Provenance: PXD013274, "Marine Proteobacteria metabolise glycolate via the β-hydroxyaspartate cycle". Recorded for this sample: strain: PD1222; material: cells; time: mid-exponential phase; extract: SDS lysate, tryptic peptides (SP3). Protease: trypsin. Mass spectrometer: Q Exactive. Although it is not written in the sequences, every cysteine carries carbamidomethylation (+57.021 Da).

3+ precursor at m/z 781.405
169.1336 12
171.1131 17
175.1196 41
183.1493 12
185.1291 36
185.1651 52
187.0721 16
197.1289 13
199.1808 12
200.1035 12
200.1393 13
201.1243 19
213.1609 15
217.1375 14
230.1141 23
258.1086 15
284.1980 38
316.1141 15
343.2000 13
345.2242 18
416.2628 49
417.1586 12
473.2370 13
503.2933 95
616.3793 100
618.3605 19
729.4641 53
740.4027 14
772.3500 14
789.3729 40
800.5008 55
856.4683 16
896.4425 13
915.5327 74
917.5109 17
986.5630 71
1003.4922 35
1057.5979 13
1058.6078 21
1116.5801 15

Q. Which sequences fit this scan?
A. AKADASPVTEADEAADALISAGLR
Certainty: 0.90

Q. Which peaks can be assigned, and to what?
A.
- 169.13: int. PV-CO
- 171.11: int. GL
- 175.12: y1+
- 185.13: int. AL
- 187.07: int. AD
- 197.13: int. PV
- 200.14: b2+
- 201.12: int. VT
- 258.11: int. ADA
- 316.11: int. EAD
- 345.22: y3+
- 416.26: y4+
- 503.29: y5+
- 616.38: y6+
- 729.46: y7+
- 740.40: b8+
- 800.50: y8+
- 915.53: y9+
- 986.56: y10+
- 1057.60: y11+

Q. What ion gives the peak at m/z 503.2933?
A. The signal at m/z 503.2933 corresponds to y5+, namely the last 5 residues (SAGLR), charge 1+.

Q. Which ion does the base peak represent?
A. Identity of m/z 616.3793: y6+ - the last 6 residues (ISAGLR), charge 1+.

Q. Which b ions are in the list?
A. b2 and b8.

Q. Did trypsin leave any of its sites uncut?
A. Yes, 1; the enzyme did not cut after K2.